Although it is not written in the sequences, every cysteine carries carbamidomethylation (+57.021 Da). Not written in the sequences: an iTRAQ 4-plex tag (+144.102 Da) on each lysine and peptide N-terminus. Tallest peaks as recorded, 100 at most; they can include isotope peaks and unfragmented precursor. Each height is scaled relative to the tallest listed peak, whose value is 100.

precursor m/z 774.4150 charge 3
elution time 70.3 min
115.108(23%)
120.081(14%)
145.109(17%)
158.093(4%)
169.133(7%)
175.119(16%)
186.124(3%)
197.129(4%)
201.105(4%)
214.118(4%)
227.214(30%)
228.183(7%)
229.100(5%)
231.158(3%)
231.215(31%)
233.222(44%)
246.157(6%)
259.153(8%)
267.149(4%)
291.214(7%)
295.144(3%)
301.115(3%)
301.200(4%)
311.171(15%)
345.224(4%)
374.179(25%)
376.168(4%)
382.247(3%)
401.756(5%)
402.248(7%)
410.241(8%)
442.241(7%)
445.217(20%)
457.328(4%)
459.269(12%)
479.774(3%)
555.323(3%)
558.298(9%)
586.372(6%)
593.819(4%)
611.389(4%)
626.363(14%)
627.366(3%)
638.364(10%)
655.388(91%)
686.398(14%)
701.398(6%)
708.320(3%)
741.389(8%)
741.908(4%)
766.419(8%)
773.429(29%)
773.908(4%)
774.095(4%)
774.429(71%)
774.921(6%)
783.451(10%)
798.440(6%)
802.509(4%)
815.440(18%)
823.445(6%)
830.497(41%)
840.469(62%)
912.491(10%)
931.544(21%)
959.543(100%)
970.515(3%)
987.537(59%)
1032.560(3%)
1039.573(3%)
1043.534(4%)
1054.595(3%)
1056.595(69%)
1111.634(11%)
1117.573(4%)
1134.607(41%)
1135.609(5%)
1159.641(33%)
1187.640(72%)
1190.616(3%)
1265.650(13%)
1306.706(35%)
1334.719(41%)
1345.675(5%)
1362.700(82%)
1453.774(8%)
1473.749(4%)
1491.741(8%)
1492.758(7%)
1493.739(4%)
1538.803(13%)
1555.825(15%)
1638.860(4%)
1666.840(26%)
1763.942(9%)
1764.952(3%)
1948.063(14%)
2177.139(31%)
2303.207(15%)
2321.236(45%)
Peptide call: NDALKEPMFFGQPVNVAR
P(correct): 0.99
Modified residues: only the fixed ones
Chemical formula: C99[13C]6H165N27[15N]2O28S
Error: -0.4 ppm
Matched intensity: 68%
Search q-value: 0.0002
Residues whose order the peaks leave open: P13-V14
Peak labels:
mz,ion
115.108,reporter ion
120.081,Imm-F
145.109,cleaved tag
158.093,y1-NH3
169.133,internal PV-CO
175.119,y1
186.124,internal VN-CO
197.129,internal PV
201.105,internal PM-CO
214.118,internal VN
229.100,internal PM
231.158,a1
246.157,y2
259.153,b1
267.149,internal FF-CO
295.144,internal FF
311.171,internal PVN
345.224,y3
374.179,b2
376.168,internal PMF
402.248,internal KE
410.241,internal PVNV
442.241,y4-NH3
445.217,b3
457.328,internal ALK
459.269,y4
558.298,b4
586.372,internal ALKE
638.364,y6-NH3
655.388,y6
708.320,internal PMFFGQ
741.389,b10(2+)
766.419,y7-NH3
783.451,y7
802.509,a5
823.445,y8-NH3
830.497,b5
840.469,y8
931.544,a6
959.543,b6
970.515,y9-NH3
987.537,y9
1039.573,b7-NH3
1056.595,b7
1117.573,y10-NH3
1134.607,y10
1135.609,y10 isotope
1159.641,a8
1187.640,b8
1265.650,y11
1345.675,y12-NH3
1362.700,y12
1491.741,y13
1538.803,b11
1638.860,a12
1666.840,b12
1763.942,y14
1764.952,y14 isotope
1948.063,y16
2321.236,p

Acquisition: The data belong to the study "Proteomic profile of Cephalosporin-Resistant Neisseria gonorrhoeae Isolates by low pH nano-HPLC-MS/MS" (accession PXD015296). Biological source: Neisseria gonorrhoeae. Sample details: material: cells; medium: GC agar; time: 20 h growth; extract: whole-cell lysate, tryptic peptides; itraq channels: reference strain ATCC 49226 (114) and three cephalosporin-resistant clinical isolates (115, 116, 117). Digest: trypsin. The mass spectrometer was Q Exactive.